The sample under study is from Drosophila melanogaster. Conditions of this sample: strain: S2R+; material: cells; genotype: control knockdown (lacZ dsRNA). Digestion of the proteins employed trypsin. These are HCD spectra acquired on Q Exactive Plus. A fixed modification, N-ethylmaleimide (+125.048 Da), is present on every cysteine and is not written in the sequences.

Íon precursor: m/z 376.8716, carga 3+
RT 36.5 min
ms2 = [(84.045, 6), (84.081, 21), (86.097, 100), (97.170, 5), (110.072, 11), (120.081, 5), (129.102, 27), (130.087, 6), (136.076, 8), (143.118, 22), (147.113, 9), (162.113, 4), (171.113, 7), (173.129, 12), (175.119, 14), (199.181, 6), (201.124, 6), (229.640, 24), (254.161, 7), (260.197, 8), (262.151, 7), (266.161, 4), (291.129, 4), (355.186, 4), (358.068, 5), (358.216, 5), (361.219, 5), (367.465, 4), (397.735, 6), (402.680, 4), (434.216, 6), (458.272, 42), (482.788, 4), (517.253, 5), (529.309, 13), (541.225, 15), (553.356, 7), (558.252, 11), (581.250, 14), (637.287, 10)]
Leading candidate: KEEGNIPVSR (99%)
Mods: none; Monoisotopic mass: 1127.5935 Da; Share of listed intensity explained: 51%; Bonds covered: 5 of 9; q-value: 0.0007; Measured neutral mass: 1127.593 Da
Annotation: 84.045 [imm E-H2O], 84.081 [imm K-NH3], 86.097 [imm L/I], 175.119 [y1], 229.640 [y4(2+)], 262.151 [y2], 361.219 [y3], 458.272 [y4], 541.225 [b5-NH3], 558.252 [b5]